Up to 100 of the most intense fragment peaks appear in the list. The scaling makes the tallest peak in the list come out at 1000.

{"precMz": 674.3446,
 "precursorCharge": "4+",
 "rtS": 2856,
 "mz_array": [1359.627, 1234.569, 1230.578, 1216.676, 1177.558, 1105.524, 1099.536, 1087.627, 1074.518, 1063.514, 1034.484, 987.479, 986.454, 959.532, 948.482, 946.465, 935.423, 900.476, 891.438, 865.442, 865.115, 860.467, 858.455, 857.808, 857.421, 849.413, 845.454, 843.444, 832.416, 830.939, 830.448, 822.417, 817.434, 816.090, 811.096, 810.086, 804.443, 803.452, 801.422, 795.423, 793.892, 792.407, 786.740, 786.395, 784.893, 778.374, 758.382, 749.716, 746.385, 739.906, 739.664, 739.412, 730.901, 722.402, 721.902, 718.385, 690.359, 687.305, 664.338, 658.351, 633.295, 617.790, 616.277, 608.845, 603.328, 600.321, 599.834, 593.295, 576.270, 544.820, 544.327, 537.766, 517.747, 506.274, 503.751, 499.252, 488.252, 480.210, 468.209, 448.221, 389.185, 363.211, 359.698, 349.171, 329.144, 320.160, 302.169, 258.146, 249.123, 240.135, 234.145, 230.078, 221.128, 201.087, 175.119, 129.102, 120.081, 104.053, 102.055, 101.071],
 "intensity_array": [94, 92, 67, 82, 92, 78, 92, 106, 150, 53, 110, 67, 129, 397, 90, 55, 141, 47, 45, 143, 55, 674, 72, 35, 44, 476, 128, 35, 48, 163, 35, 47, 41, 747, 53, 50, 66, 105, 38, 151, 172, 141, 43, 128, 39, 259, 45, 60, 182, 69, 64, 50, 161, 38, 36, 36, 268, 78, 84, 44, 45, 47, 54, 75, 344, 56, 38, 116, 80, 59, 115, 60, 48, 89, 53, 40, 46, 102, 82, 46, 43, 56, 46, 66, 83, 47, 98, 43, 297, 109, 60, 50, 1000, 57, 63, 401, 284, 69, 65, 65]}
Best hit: TFAQTRDDVAELMEKVGLSPSLMR
Estimated confidence: secure, 99%
Molecular formula: C115H192N32O38S2 | Matched intensity: 61% | Backbone bonds with an ion: 17 of 23 | Neutral mass: 2693.349 Da | Stretches of unproven order: T5-D8, L12-M13, S21-M23
Annotation: 101.07: imm. Q, 102.06: imm. E, 104.05: imm. M, 120.08: imm. F, 175.12: y1, 201.09: int AE, 221.13: a2, 240.14: int EK-H2O, 249.12: b2, 258.15: int EK, 302.17: y5++, 320.16: b3, 363.21: y10+++, 389.19: int MEK, 448.22: b4, 468.21: b8++, 488.25: int MEKV, 506.27: y4, 517.75: b9++, 544.33: y10++, 599.83: y11-H2O++, 600.32: y11-NH3++, 603.33: y5, 608.85: y11++, 617.79: b11++, 690.36: y6, 721.90: y13-H2O++, 722.40: y13-H2O++ isotope, 730.90: y13++, 749.72: y20+++, 792.41: y21+++, 795.42: y14++, 803.45: y7, 816.09: y22+++, 822.42: y15-NH3++, 830.94: y15++, 843.44: y8-NH3, 860.47: y8, 865.12: y23+++, 865.44: y23+++ isotope, 935.42: b8, 946.47: b17++, 959.53: y9, 1034.48: b9, 1087.63: y10, 1105.52: b10, 1216.68: y11, 1234.57: b11
Looks chimeric with: GDKFQGLVNDVANALMDSK (3+), giving 234.15: y2, 349.17: y3, 480.21: y4, 593.30: y5, 633.30: b6, 664.34: y6, 746.39: b7, 778.37: y7, 845.45: b8, 849.41: y8, 948.48: y9, 1063.51: y10, 1074.52: b10, 1177.56: y11

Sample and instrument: Source species: Akkermansia muciniphila ATCC BAA-835. Sample details: strain: MucT (ATCC BAA-835); material: cells; medium: basal medium; treatment: vehicle control; time: 12 h. Proteolytic enzyme: trypsin. Fragmentation by HCD; spectra measured on Orbitrap Exploris 480.